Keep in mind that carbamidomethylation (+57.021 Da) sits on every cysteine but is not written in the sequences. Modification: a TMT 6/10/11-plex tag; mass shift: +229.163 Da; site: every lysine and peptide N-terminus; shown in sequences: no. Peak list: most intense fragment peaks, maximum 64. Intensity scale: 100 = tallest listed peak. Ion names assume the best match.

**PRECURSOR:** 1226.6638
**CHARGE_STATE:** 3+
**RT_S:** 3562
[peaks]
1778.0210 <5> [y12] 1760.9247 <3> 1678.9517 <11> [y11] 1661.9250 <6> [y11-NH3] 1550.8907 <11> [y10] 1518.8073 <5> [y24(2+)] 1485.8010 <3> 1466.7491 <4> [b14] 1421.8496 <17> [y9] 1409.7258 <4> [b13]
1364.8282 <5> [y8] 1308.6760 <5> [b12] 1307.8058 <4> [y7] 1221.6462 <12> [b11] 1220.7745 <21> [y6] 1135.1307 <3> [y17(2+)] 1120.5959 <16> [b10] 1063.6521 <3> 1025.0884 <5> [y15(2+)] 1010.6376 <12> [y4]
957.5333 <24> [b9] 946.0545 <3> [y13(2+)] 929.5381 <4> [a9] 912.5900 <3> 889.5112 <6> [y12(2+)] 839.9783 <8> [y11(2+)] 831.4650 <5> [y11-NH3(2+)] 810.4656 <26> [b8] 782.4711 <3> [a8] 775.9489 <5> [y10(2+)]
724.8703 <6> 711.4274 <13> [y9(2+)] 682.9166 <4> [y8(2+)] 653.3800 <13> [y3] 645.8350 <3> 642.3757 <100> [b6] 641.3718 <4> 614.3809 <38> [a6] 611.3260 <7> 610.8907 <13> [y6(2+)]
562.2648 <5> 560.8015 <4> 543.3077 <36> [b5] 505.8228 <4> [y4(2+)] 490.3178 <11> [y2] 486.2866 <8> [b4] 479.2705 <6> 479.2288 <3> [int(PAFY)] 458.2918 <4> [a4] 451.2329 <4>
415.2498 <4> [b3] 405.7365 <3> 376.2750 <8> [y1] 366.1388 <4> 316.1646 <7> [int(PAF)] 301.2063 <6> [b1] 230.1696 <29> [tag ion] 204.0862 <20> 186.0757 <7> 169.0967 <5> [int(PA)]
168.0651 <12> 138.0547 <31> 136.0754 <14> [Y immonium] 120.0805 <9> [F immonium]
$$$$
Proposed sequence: AGGAGVPAFYTSTGYGTLVQEGGSPIKYNK
Est. probability: 0.99
Molecular formula: C159[13C]12H264N37[15N]3O49
Calculated monoisotopic mass: 3676.9709 Da
Mass error: -0.4 ppm
Backbone bonds with an ion: 25 of 29
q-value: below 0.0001
Organism: Mus musculus
Order not fixed by the main ion series: P7-A8, G16-T17, P25-I26

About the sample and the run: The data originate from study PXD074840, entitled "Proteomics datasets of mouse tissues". Species: Mus musculus. Sample conditions: strain: C57BL/6N; sex: male and female mixed in TMT set. The protease here was trypsin. Instrument: Orbitrap Exploris 240, HCD.